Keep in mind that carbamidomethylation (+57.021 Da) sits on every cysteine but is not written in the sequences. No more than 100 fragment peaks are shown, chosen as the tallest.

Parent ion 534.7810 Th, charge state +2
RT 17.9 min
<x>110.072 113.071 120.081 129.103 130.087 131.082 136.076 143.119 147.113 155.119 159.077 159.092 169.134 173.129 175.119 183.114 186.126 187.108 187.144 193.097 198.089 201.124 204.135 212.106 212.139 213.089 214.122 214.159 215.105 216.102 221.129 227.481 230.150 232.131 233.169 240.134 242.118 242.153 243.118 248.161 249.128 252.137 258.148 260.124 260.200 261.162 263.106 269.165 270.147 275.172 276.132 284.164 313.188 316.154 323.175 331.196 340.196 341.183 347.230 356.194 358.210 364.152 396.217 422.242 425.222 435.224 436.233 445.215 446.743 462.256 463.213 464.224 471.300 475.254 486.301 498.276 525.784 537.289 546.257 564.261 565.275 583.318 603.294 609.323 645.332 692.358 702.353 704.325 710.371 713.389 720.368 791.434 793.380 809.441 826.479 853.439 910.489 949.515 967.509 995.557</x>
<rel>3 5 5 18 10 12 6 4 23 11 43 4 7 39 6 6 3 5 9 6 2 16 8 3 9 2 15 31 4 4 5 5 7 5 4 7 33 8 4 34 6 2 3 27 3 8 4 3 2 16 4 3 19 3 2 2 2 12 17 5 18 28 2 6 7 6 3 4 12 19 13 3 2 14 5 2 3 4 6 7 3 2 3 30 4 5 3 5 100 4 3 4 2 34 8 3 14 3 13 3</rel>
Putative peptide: TGTVTFDVTK
Confidence in the match: confident
Mods: none
Calculated mass: 1067.5499 Da
Explained intensity: 56%
Bond coverage: 9 of 9
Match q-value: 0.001
Observed mass: 1067.547 Da
Residues the ladder does not order: none
Matched peaks: 147.113 y1, 248.161 y2, 347.230 y3, 462.256 y4, 609.323 y5, 710.371 y6, 809.441 y7, 910.489 y8, 967.509 y9, 159.077 b2, 260.124 b3, 129.103 y1-H2O, 130.087 y1-NH3, 230.150 y2-H2O, 692.358 y6-H2O, 791.434 y7-H2O, 396.217 y7-H2O++, 446.743 y8-H2O++, 475.254 y9-H2O++, 341.183 b4-H2O, 704.325 b7-H2O, 131.082 a2, 232.131 a3, 173.129 internal TV-CO, 183.114 internal TV-H2O, 201.124 internal TV, 364.152 internal TFD, 120.081 F immonium

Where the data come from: Proteins were subjected to digestion with trypsin. The peptide ions were fragmented by HCD; the mass spectrometer was Q Exactive HF.